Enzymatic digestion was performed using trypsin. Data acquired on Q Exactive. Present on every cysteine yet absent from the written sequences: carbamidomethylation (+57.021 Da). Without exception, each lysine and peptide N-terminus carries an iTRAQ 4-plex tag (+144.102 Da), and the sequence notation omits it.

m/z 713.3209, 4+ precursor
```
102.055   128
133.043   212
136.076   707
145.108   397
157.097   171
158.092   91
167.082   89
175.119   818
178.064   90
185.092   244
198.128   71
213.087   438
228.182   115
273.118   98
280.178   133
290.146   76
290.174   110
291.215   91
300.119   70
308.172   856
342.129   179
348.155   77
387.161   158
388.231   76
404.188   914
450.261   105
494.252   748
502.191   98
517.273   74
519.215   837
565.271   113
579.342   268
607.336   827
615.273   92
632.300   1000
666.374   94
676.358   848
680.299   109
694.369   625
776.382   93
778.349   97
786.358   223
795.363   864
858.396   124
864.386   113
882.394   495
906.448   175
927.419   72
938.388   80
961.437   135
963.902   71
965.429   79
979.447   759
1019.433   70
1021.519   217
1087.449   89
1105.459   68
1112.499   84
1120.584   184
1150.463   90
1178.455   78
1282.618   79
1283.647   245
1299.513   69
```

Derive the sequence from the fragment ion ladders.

The precursor ion (m/z 713.3209, charge 4+) has a neutral mass of 2849.254 Da.

Starting from water plus a proton (19.018), the y series reads from the C-terminus:
y1 175.119: +156.101 = R
y2 290.146: +115.027 = D
y3 404.188: +114.042 = N
y4 519.215: +115.027 = D
y5 632.300: +113.085 = L/I
y6 795.363: +163.063 = Y
y7 882.394: +87.031 = S
y8 979.447: +97.053 = P
y10 1299.513: +320.066 = tentatively C(+57.02) + C(+57.02)
Last y ion to MH+: 1550.75 = a stretch of undetermined residues

Stepping through the b ions from the N-terminus, beginning from a proton (1.007):
b1 308.172: +307.165 = Y with the terminal +144.10
b2 494.252: +186.080 = W
b3 607.336: +113.084 = L/I
b4 694.369: +87.033 = S
b6 906.448: +212.079 = perhaps D + P (order unknown)

From b 906.448, y 1299.513 and the neutral mass: 645.31 = a stretch of undetermined residues

The steps fix YWLS[212.079 Da][645.31 Da][320.066 Da]PSYLDNDR, where a mass stands for residues that they leave open. Each L may be isoleucine.

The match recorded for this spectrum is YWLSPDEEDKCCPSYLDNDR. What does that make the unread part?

212.079: PD, 212.080 by calculation
645.31: EEDK[iTRAQ4plex], 645.309 by calculation
320.066: C[Carbamidomethyl]C[Carbamidomethyl], 320.061 by calculation
Calculated mass 2849.252 Da; observed 2849.254 Da.

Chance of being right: 0.99
Peaks accounted for:
632.300: y5
404.188: y3
795.363: y6
308.172: b1
676.358: b4-H2O
519.215: y4
607.336: b3
175.119: y1
979.447: y8
494.252: b2
136.076: Y immonium
694.369: b4
882.394: y7
213.087: internal PD
145.108: intact tag
579.342: a3
185.092: internal SP
786.358: y11^2
133.043: C(cam) immonium
342.129: internal PDE
906.448: b6
157.097: internal SP-CO
387.161: y3-NH3
961.437: y8-H2O
280.178: a1
102.055: E immonium
858.396: internal PDEEDK
864.386: y7-H2O
502.191: y4-NH3
273.118: y2-NH3
666.374: a4
776.382: b10^2
615.273: y5-NH3
158.092: y1-NH3
167.082: internal SP-H2O
348.155: internal PSY
290.146: y2
388.231: internal DK
517.273: internal EDK
963.902: y14-H2O^2
300.119: internal SPD
1299.513: y10